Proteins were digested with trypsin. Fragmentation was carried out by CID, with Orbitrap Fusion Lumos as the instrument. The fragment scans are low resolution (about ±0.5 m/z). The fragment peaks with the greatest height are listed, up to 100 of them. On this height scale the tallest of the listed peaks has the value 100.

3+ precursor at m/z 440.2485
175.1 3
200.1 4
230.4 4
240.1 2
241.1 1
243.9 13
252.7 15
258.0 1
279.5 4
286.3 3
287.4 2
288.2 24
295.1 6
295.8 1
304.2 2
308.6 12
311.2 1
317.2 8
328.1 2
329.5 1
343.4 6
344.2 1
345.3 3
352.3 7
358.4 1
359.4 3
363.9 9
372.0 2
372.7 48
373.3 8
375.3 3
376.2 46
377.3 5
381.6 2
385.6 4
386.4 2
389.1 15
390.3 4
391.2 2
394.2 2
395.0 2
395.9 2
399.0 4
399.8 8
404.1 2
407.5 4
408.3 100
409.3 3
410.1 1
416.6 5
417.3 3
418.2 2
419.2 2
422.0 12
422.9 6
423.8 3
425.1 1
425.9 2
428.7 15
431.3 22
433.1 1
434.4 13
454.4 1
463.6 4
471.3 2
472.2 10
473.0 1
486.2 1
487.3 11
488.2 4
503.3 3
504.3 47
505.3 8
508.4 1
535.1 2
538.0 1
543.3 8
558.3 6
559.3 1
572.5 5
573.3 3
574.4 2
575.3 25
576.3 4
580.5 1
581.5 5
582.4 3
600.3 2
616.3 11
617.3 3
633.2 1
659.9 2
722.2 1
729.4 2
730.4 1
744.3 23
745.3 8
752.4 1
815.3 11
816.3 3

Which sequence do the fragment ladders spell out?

Precursor record: m/z 440.2485 | charge 3+ | neutral mass 1317.724 Da.

y series | from C-terminus | start H2O + H+ (19.018):
y1 376.2: +357.2 = K(+229.16)
y2 504.3: +128.1 = Q
y3 575.3: +71.0 = A
From the final y ion to the full peptide (MH+): 743.4 = an unassigned stretch

Take a proton (1.007) as the start and read the b series from the N-terminus:
b2 487.3: +486.3 = a mass that would fit A + W, or C(+57.02) + P, or E + Q, or R + T, after taking off the terminal +229.16
b3 616.3: +129.0 = E
b4 744.3: +128.0 = Q
b5 815.3: +71.0 = A
Subtracting water and the last b ion from MH+: 485.4 = a mass that would fit K(+229.16) + Q

These singly charged ions give only part of the sequence: [486.3 Da]EQAQK(tmt).

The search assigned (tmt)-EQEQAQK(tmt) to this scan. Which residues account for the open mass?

486.3 Da is (tmt)-EQ, whose residues add up to 486.264.
Calculated mass 1317.729 Da; observed 1317.724 Da.

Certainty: 98%
Annotation: 252.7 y2++, 288.2 y3++, 308.6 b3++, 352.3 y4++, 363.9 b4-H2O++, 372.7 b4++, 376.2 y1, 377.3 y1 isotope, 408.3 b5++, 434.4 prec-H2O+++, 487.3 b2, 488.2 b2 isotope, 504.3 y2, 505.3 y2 isotope, 558.3 y3-NH3, 559.3 y3-NH3 isotope, 575.3 y3, 576.3 y3 isotope, 616.3 b3, 617.3 b3 isotope, 744.3 b4, 745.3 b4 isotope, 815.3 b5, 816.3 b5 isotope